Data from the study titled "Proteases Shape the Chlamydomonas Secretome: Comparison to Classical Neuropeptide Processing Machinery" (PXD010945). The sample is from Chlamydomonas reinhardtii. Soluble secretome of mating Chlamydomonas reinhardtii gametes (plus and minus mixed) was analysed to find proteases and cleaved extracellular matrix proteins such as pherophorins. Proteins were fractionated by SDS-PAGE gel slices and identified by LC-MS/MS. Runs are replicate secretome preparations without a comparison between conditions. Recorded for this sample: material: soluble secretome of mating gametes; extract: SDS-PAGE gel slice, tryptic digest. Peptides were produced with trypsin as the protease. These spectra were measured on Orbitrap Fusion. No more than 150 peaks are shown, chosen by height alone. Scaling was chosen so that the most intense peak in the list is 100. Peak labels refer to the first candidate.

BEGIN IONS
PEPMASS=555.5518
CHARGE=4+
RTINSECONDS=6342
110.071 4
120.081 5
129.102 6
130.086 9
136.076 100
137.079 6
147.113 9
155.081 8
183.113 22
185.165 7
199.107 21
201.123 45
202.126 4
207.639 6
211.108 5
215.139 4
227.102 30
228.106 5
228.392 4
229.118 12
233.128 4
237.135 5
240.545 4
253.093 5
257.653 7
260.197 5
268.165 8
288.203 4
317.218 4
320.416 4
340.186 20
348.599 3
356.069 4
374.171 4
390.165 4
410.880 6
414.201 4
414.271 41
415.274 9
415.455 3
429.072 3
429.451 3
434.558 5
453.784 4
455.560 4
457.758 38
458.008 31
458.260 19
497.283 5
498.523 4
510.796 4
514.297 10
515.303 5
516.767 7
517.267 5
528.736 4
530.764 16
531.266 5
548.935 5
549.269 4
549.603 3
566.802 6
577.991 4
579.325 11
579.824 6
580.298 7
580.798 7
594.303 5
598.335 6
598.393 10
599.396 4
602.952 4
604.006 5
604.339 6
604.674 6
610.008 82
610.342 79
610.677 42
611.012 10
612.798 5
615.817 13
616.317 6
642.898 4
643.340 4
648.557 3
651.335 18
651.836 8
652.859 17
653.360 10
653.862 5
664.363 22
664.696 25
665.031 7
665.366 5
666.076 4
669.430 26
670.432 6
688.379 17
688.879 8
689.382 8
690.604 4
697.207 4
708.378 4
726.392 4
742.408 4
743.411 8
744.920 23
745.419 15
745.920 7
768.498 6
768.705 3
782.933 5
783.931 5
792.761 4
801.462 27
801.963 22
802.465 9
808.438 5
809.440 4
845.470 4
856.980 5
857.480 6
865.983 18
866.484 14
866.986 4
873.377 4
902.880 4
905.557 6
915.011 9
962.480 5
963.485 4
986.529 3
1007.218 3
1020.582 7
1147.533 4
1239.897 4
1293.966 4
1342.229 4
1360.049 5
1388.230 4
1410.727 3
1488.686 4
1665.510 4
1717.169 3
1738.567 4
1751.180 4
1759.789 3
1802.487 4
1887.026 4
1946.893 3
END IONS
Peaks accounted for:
mz,ion
147.11,y_1+
260.20,y_2+
317.22,y_3+
414.27,y_4+
207.64,y_4++
598.39,y_6+
669.43,y_7+
768.50,y_8+
905.56,y_9+
1020.58,y_10+
510.80,y_10++
579.33,y_11++
652.86,y_12++
688.38,y_13++
744.92,y_14++
801.46,y_15++
865.98,y_16++
610.01,y_17+++
457.76,y_17++++
664.36,y_18+++
498.52,y_18++++
229.12,b_2+
129.10,y_1-H2O+
130.09,y_1-NH3+
856.98,y_16-H2O++
211.11,b_2-H2O+
374.17,b_3-H2O+
201.12,a_2+
155.08,internal-PG
199.11,internal-PE-CO
227.10,internal-PE
237.14,internal-HV
253.09,internal-HD
268.17,internal-LPG
340.19,internal-PEL
390.17,internal-YPE
110.07,imm H
120.08,imm F
136.08,imm Y
137.08,imm Y iso1
202.13,a_2+ iso1
228.11,internal-PE iso1
415.27,y_4+ iso1
458.01,y_17++++ iso1
458.26,y_17++++ iso2
579.82,y_11++ iso1
599.40,y_6+ iso1
610.34,y_17+++ iso1
610.68,y_17+++ iso2
611.01,y_17+++ iso3
653.36,y_12++ iso1
653.86,y_12++ iso2
664.70,y_18+++ iso1
665.03,y_18+++ iso2
665.37,y_18+++ iso3
670.43,y_7+ iso1
688.88,y_13++ iso1
689.38,y_13++ iso2
745.42,y_14++ iso1
745.92,y_14++ iso2
801.96,y_15++ iso1
802.47,y_15++ iso2
857.48,y_16-H2O++ iso1
866.48,y_16++ iso1
866.99,y_16++ iso2
Candidate: EVYPELLAFHDHVAALPGIK (0.99)
Modifications: none
Monoisotopic mass: 2218.1786 Da
Error: -0.2 ppm
Matched intensity: 70%
Bonds covered: 17 of 19
Organism: Chlamydomonas reinhardtii
Observed mass: 2218.178 Da
Stretches of unproven order: E1-V2, A15-L16
Probable second peptide in the scan: VLDVHLMIVEPELR/3 at m/z 554.98, with y_2+ 288.20, y_4+ 514.30, y_5+ 643.34, y_6+ 742.41, b_7+ 808.44, y_8+ 986.53